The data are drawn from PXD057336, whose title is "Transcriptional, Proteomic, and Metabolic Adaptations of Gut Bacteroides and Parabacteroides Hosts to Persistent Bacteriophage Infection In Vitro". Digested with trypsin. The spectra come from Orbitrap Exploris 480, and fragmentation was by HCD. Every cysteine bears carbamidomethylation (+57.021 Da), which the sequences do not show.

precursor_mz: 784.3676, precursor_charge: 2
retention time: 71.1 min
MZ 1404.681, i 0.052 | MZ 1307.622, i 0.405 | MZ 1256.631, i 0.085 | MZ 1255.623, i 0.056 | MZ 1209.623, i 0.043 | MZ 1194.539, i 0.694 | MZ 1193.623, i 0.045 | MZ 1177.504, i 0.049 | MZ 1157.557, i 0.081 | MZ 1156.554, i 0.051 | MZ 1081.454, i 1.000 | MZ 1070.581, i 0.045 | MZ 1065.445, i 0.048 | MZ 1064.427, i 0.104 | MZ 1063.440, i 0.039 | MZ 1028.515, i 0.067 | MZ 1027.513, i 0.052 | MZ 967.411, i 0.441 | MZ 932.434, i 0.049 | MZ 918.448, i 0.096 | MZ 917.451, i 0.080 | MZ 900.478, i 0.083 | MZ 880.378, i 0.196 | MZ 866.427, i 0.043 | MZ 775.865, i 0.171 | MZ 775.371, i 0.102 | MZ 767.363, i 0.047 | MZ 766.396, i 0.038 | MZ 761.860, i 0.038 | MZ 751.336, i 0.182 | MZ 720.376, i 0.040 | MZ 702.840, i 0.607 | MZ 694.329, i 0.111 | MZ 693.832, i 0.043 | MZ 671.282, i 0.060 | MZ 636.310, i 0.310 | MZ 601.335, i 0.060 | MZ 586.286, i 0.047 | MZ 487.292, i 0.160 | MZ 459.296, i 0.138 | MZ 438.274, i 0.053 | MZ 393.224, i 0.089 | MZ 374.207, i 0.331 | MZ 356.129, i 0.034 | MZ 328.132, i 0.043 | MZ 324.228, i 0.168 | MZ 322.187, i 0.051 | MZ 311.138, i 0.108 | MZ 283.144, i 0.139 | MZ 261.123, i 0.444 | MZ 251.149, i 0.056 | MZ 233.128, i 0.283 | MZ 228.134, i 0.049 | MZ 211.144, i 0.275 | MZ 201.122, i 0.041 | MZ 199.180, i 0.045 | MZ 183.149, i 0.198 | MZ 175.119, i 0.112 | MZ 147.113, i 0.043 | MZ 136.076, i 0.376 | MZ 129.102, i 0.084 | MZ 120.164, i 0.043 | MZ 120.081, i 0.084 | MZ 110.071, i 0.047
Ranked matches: {"YPLLNSEDGGEAFR": "high, 90%"}
Molecular formula: C69H102N18O24 | Calculated monoisotopic mass: 1566.7314 Da | Share of listed intensity explained: 80% | Bonds covered: 11 of 13 | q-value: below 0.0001 | Residues the ladder does not order: G9-E11
Assigned peaks:
* 1081.454 = y10
* 1194.539 = y11
* 702.840 = y13 2+
* 261.123 = b2
* 967.411 = y9
* 1307.622 = y12
* 136.076 = imm(Y)
* 374.207 = b3
* 636.310 = y6
* 233.128 = a2
* 211.144 = int PL
* 183.149 = int PL-CO
* 880.378 = y8
* 751.336 = y7
* 775.865 = precursor-NH3 2+
* 324.228 = int PLL
* 487.292 = b4
* 459.296 = a4
* 175.119 = y1
* 694.329 = y13-NH3 2+
* 1064.427 = y10-NH3
* 775.371 = precursor-H2O 2+
* 393.224 = y3
* 120.081 = imm(F)
* 601.335 = b5
* 438.274 = int PLLN
* 1404.681 = y13
* 322.187 = y2
* 1177.504 = y11-NH3
* 932.434 = b8
* 228.134 = int LN
* 693.832 = y13-H2O 2+
* 1063.440 = y10-H2O